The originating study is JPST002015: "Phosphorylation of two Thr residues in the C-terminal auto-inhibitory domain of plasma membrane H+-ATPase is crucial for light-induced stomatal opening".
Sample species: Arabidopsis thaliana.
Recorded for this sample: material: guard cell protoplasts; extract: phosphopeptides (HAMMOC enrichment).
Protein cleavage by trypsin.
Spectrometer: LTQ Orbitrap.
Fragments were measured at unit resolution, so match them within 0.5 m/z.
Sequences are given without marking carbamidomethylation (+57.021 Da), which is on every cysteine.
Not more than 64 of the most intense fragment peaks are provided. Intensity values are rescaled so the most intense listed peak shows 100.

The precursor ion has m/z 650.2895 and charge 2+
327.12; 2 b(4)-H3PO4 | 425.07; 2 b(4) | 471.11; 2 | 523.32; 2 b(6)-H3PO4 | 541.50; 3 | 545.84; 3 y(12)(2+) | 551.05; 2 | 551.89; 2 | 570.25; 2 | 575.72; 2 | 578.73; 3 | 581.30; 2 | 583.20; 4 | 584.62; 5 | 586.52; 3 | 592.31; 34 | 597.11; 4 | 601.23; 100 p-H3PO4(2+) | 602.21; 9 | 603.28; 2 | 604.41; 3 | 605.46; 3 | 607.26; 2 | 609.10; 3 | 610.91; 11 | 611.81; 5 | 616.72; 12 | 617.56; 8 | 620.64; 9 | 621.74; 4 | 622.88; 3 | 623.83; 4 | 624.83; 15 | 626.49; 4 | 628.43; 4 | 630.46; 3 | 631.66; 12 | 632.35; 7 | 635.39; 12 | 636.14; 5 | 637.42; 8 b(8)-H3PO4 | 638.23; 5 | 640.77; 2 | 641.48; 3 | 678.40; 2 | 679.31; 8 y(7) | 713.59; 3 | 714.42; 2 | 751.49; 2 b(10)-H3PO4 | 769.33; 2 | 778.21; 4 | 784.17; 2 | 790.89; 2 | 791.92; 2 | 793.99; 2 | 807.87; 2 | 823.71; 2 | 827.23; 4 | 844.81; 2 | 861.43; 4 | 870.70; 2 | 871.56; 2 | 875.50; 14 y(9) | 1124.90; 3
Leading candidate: [Acetyl]-S[Phospho]GGTPVGGGGYIR
Certainty: 0.75
Runners-up: [Acetyl]-SGGT[Phospho]PVGGGGYIR, probability 0.20
Neutral mass: 1298.564 Da